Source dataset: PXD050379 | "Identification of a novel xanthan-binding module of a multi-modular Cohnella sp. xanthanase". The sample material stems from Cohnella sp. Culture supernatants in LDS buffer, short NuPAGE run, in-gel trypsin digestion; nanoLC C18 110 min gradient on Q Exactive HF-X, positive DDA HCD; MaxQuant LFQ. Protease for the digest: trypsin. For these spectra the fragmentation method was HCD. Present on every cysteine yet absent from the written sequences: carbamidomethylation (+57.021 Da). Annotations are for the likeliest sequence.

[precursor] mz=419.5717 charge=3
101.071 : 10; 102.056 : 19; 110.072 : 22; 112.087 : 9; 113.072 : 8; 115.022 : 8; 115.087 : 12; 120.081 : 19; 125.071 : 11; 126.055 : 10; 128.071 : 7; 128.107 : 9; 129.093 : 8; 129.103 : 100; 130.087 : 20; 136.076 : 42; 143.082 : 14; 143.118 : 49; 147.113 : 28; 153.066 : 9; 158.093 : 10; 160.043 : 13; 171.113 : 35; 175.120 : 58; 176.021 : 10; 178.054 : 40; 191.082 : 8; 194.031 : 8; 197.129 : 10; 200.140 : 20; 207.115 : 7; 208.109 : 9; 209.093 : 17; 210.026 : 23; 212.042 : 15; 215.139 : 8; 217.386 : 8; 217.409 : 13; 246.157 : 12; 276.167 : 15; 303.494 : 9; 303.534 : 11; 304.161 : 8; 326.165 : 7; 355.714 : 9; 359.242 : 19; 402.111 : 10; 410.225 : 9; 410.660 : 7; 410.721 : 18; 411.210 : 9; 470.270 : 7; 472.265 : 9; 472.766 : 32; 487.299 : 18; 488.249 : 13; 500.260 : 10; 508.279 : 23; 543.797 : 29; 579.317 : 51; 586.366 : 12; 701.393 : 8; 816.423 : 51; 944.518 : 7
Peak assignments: 101.071 [Imm-Q] | 112.087 [Imm-R-NH3] | 143.118 [a2] | 158.093 [y1-NH3] | 171.113 [b2] | 175.120 [y1] | 246.157 [y2] | 359.242 [y3] | 470.270 [y4-NH3] | 472.766 [y8++] | 487.299 [y4] | 508.279 [y9++] | 543.797 [y10++] | 579.317 [y11++] | 586.366 [y5] | 701.393 [y6] | 816.423 [y7] | 944.518 [y8]
Possible identities:
* VAAAKDDVQLAR, firm, 99%
PTMs: none | Formula: C53H93N17O18 | Precursor mass error: +3.8 ppm | Explained intensity: 39% | Bond coverage: 11 of 11 | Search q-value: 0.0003